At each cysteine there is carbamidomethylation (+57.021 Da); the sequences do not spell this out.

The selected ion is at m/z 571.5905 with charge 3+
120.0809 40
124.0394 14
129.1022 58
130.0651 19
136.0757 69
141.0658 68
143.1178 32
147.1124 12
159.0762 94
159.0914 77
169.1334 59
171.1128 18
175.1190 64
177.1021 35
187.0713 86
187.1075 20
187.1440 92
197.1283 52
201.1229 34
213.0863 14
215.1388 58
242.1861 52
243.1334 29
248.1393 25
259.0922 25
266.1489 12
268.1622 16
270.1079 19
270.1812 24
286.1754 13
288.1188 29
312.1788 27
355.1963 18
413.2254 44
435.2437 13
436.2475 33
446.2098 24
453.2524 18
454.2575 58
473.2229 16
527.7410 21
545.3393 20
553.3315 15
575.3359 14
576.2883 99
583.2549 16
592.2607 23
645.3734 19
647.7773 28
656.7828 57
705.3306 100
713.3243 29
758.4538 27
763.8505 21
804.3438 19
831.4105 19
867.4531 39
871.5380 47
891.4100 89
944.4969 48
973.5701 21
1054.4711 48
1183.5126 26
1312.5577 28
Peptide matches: {"GETLEEYWEYTHR": "confident"}
PTMs: none | Formula: C77H105N19O26 | Mass error: +1.1 ppm | Explained intensity: 59% | Cleavages seen: 11 of 12 | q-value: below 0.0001 | Observed mass: 1711.750 Da | Residues the ladder does not order: G1-E2
Fragment ions:
136.0757 → imm Y
159.0762 → a2
159.0914 → imm W
175.1190 → y1
187.0713 → b2
187.1440 → internal TL-CO
197.1283 → internal TL-H2O
215.1388 → internal TL
243.1334 → internal LE
259.0922 → internal EE
270.1079 → b3-H2O
288.1188 → b3
312.1788 → y2
413.2254 → y3
446.2098 → y6²⁺
473.2229 → internal ETLE
527.7410 → y7²⁺
576.2883 → y4
583.2549 → y8-H2O²⁺
592.2607 → y8²⁺
647.7773 → y9-H2O²⁺
656.7828 → y9²⁺
705.3306 → y5
713.3243 → y10²⁺
763.8505 → y11²⁺
804.3438 → b7-H2O
891.4100 → y6
1054.4711 → y7
1183.5126 → y8
1312.5577 → y9

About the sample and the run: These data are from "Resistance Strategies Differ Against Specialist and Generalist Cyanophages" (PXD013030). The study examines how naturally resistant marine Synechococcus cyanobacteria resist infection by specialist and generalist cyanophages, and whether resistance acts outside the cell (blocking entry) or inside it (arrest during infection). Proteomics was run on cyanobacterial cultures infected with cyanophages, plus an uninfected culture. The sample: organism: Synechococcus; treatment: uninfected. Peptides were produced with trypsin as the protease. For these measurements the instrument was Q Exactive and fragmentation was done by HCD.